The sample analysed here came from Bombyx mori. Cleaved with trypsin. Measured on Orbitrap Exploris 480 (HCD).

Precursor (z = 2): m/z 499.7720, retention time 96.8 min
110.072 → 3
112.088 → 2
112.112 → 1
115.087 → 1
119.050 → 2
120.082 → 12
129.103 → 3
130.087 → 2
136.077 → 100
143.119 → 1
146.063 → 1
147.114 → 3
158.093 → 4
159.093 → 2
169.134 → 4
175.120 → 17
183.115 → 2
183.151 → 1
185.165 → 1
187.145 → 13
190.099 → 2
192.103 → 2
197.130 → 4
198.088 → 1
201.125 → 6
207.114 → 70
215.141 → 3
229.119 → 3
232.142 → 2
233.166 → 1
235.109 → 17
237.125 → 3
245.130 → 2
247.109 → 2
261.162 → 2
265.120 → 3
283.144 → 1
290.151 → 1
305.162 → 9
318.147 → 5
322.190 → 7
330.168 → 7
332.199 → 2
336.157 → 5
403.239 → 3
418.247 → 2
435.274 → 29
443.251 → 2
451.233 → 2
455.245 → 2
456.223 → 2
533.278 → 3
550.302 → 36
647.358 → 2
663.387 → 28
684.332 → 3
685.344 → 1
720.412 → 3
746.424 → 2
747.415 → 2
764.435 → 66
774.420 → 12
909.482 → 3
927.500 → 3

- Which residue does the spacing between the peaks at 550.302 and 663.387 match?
  Taking the difference yields 113.085, in agreement with leucine or isoleucine (L/I), residue mass 113.084.

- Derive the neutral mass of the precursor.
  Taking the proton mass 1.00728 off the m/z and then multiplying by 2 gives 997.529 Da.

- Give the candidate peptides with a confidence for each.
  AYTLDLFR [very high, 99%]

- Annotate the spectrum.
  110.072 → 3 ?
112.088 → 2 R-NH3 immonium
112.112 → 1 ?
115.087 → 1 ?
119.050 → 2 ?
120.082 → 12 F immonium
129.103 → 3 ?
130.087 → 2 ?
136.077 → 100 Y immonium
143.119 → 1 ?
146.063 → 1 ?
147.114 → 3 ?
158.093 → 4 y1-NH3+
159.093 → 2 ?
169.134 → 4 ?
175.120 → 17 y1+
183.115 → 2 ?
183.151 → 1 ?
185.165 → 1 ?
187.145 → 13 internal TL-CO
190.099 → 2 ?
192.103 → 2 ?
197.130 → 4 internal TL-H2O
198.088 → 1 ?
201.125 → 6 internal LD-CO
207.114 → 70 a2+
215.141 → 3 internal TL
229.119 → 3 internal LD
232.142 → 2 ?
233.166 → 1 internal LF-CO
235.109 → 17 b2+
237.125 → 3 internal YT-CO
245.130 → 2 ?
247.109 → 2 internal YT-H2O
261.162 → 2 internal LF
265.120 → 3 internal YT
283.144 → 1 ?
290.151 → 1 ?
305.162 → 9 y2-NH3+
318.147 → 5 b3-H2O+
322.190 → 7 y2+
330.168 → 7 internal TLD
332.199 → 2 y5++
336.157 → 5 b3+
403.239 → 3 ?
418.247 → 2 y3-NH3+
435.274 → 29 y3+
443.251 → 2 internal TLDL
451.233 → 2 ?
455.245 → 2 y7-H2O++
456.223 → 2 ?
533.278 → 3 y4-NH3+
550.302 → 36 y4+
647.358 → 2 ?
663.387 → 28 y5+
684.332 → 3 ?
685.344 → 1 ?
720.412 → 3 ?
746.424 → 2 y6-H2O+
747.415 → 2 y6-NH3+
764.435 → 66 y6+
774.420 → 12 ?
909.482 → 3 y7-H2O+
927.500 → 3 y7+

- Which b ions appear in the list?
  b2 and b3.